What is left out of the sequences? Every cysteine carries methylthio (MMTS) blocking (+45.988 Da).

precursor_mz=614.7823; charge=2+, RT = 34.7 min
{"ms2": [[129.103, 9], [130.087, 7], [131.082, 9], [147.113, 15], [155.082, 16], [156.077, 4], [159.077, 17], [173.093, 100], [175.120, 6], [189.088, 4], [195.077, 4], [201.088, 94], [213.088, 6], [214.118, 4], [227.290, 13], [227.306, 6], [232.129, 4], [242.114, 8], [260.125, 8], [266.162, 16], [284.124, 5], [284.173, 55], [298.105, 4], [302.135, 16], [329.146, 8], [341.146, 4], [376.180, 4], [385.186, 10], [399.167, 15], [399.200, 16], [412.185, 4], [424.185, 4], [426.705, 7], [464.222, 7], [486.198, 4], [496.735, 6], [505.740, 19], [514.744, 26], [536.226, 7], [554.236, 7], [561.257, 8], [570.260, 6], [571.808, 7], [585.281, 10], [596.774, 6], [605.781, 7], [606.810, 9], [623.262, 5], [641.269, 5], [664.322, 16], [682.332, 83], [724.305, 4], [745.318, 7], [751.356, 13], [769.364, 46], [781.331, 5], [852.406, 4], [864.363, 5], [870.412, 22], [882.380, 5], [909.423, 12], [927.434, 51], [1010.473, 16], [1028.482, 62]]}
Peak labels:
129.103: y(1)-H2O
130.087: y(1)-NH3
131.082: internal-TG-CO
147.113: y(1)
159.077: internal-TG
173.093: a(2)
189.088: internal-TS
201.088: b(2)
242.114: internal-TGT-H2O
260.125: internal-TGT
266.162: y(2)-H2O
284.124: b(3)-H2O
284.173: y(2)
302.135: b(3)
341.146: b(4)-H2O
376.180: y(6)-H2O++
385.186: y(6)++
399.167: internal-PWD
399.200: y(3)
426.705: y(7)-H2O++
464.222: y(8)++
486.198: internal-SPWD
505.740: y(9)-H2O++
514.744: y(9)++
536.226: internal-PWDH
570.260: y(10)-H2O++
585.281: y(4)
605.781: p-H2O++
664.322: y(5)-H2O
682.332: y(5)
751.356: y(6)-H2O
769.364: y(6)
852.406: y(7)-H2O
870.412: y(7)
909.423: y(8)-H2O
927.434: y(8)
1010.473: y(9)-H2O
1028.482: y(9)
Call: AETGTSPWDHK
Estimated probability: 99%
Close rivals: n/a
Modified residues: none | Precursor mass error: -1.6 ppm | Share of listed intensity explained: 84% | Precursor neutral mass: 1227.550 Da | Residues the ladder does not order: A1-E2

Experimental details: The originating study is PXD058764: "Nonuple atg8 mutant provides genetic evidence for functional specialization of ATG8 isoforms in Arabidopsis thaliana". The origin of the sample is Arabidopsis thaliana. The sample: strain: Col-0; material: seedlings, 7-day-old; extract: streptavidin pull-down of biotinylated proteins, on-bead trypsin digest. Digestion: trypsin. Instrument used: Orbitrap Exploris 480. Fragmentation used: HCD.